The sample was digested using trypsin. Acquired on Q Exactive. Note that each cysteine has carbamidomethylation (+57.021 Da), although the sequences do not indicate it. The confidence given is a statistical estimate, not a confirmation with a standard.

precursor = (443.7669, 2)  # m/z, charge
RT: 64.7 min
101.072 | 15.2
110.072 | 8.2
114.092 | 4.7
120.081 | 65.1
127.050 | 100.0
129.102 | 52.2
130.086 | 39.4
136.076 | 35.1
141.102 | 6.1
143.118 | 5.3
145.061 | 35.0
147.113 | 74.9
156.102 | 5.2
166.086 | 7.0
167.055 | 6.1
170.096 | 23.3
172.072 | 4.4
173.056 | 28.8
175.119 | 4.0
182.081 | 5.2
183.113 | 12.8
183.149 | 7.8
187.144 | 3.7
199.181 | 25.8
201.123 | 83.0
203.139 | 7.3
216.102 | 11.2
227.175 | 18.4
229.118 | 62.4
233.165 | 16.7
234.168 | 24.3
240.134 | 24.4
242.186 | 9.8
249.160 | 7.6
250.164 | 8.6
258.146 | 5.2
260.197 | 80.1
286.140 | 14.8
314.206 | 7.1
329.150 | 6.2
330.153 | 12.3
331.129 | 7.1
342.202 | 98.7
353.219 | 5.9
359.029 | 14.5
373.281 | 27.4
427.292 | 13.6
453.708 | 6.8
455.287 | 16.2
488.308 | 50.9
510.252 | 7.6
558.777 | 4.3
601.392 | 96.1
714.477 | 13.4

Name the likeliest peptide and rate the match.
GDILDILK
Confidence: 99%

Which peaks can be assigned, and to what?
147.113	y1
260.197	y2
373.281	y3
488.308	y4
601.392	y5
714.477	y6
173.056	b2
286.140	b3
129.102	y1-H2O
130.086	y1-NH3
242.186	y2-H2O
145.061	a2
258.146	a3
342.202	int DIL
455.287	int ILDI